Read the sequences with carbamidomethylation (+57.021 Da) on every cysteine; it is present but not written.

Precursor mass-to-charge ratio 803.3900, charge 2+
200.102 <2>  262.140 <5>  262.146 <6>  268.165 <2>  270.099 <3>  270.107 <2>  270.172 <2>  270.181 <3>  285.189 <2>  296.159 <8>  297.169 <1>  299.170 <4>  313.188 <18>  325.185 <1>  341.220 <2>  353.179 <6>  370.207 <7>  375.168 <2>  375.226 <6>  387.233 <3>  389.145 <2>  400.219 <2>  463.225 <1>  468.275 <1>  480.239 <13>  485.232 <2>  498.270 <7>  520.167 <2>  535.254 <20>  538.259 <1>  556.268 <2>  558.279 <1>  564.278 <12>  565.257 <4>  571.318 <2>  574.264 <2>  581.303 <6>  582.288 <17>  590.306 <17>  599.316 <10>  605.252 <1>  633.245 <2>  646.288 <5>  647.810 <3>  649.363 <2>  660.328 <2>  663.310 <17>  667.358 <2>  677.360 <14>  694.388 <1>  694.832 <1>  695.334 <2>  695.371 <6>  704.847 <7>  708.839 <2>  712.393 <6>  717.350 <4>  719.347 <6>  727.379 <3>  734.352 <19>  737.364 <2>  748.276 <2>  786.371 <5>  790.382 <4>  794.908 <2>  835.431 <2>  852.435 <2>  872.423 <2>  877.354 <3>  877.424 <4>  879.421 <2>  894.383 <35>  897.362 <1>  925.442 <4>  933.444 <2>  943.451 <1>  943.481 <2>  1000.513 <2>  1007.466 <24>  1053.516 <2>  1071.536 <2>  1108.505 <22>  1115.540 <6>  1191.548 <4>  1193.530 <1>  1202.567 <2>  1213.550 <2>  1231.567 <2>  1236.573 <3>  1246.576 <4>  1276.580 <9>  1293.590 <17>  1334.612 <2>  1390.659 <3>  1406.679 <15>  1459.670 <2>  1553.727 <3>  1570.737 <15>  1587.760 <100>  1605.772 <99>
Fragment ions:
- y2 +DK, 262.140
- y3 +L, 375.226
- y4 +C, 535.254
- y5 +Q, 663.310
- y6 +A, 734.352
- y7 +C, 894.383
- y8 +I, 1007.466
- y9 +T, 1108.505
- y10 +Q, 1236.573
- y11 +G, 1293.590
- y12 +I, 1406.679
- b2 +QA, 200.102
- b3 +I, 313.188
- b4 +G, 370.207
- b5 +Q, 498.270
- b6 +T, 599.316
- b7 +I, 712.393
- b8 +C, 872.423
- b9 +A, 943.481
- b10 +Q, 1071.536
- b11 +C, 1231.567
- b13 +LD, 1459.670
- y5-17, 646.288
- y7-17, 877.354
- y11-17, 1276.580
- y12-18^2+, 694.832
- y12-17^2+, 695.334
- b3-17, 296.159
- b4-17, 353.179
- b6-18, 581.303
- b6-17, 582.288
- b7-18, 694.388
- b7-17, 695.371
- b9-18, 925.442
- b10-18, 1053.516
- b11-18, 1213.550
- a3, 285.189
- a6, 571.318
- p, 1605.772
- internal-IGQ, 299.170
- internal-TIC, 375.168
- internal-IGQT, 400.219
- internal-CAQC, 520.167
Sequence: QAIGQTICAQCLDK
How sure: firm
Modified residues: only the fixed ones; Formula: C65H112N20O23S2; Calculated monoisotopic mass: 1604.7651 Da; Mass error: +0.2 ppm; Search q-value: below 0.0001; From protein: TetR-family transcriptional regulator (CCNA_01864, A0A0H3C8D2); Residues: 65-78; Neutral mass: 1604.765 Da; Residues whose order the peaks leave open: Q1-A2
Further peaks fit a co-eluting peptide: GIVAAGQESAEPNFGR, 2+, precursor 801.90. Ions: b3 270.181, b4 341.220, y5 590.306, y6 719.347, y7 790.382, y8 877.424, y11 1191.548

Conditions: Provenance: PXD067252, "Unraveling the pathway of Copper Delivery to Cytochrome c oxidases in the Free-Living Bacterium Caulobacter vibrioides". The biological material was derived from Caulobacter vibrioides NA1000. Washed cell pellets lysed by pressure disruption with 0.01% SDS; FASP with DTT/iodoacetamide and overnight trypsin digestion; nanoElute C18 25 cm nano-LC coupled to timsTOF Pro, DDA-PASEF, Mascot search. Sample details: strain: NA1000; material: whole cells. For digestion, trypsin was used. MS used: timsTOF Pro.